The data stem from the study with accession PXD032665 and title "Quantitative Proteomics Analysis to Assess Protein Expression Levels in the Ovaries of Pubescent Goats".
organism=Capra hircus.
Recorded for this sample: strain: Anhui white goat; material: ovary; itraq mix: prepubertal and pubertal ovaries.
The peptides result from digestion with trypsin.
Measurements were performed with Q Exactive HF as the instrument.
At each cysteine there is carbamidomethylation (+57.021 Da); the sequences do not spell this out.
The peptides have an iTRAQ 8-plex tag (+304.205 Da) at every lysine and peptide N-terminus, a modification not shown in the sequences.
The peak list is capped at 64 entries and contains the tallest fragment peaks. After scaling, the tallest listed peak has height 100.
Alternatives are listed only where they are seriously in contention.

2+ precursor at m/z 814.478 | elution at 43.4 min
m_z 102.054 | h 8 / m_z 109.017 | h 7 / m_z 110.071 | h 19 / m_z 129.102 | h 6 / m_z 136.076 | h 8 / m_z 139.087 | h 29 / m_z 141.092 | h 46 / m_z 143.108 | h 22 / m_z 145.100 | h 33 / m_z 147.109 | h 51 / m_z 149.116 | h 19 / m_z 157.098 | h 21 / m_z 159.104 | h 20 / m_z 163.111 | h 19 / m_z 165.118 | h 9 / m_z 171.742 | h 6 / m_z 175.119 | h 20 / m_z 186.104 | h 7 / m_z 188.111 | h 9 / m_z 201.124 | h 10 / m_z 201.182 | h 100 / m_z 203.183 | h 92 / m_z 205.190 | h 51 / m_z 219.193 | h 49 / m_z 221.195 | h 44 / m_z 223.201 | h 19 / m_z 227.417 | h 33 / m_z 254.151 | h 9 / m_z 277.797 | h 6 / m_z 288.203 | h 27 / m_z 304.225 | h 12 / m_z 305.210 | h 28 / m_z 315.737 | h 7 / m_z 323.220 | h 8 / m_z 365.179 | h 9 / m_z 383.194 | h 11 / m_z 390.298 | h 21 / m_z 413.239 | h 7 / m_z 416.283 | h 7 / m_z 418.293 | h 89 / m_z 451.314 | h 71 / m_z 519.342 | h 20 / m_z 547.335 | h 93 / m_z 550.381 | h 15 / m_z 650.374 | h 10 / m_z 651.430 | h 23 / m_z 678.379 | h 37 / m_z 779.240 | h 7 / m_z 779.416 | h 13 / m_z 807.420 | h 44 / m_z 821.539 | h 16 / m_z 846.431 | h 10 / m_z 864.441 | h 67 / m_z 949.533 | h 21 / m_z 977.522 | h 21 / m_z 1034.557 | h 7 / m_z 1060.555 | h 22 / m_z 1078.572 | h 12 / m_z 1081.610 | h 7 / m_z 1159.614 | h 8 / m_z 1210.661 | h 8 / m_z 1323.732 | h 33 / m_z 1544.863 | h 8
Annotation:
| m/z | ion |
|---|---|
| 451.314 | y1 +K |
| 550.381 | y2 +V |
| 651.430 | y3 +T |
| 821.539 | y5 +GI |
| 1081.610 | y7 +ME |
| 1210.661 | y8 +E |
| 418.293 | b1 +L |
| 547.335 | b2 +E |
| 678.379 | b3 +M |
| 807.420 | b4 +E |
| 864.441 | b5 +G |
| 977.522 | b6 +I |
| 1078.572 | b7 +T |
| 846.431 | b5-H2O |
| 1060.555 | b7-H2O |
| 1159.614 | b8-H2O |
| 390.298 | a1 |
| 519.342 | a2 |
| 650.374 | a3 |
| 949.533 | a6 |
| 102.054 | immonium E |
| 305.210 | whole tag |
Possible sequences: {"LEMEGITVK": "high"}
Chemical formula: C58[13C]14H126N16[15N]2O21S
Intensity explained: 41%
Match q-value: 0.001
Observed mass: 1626.941 Da
Stretches of unproven order: none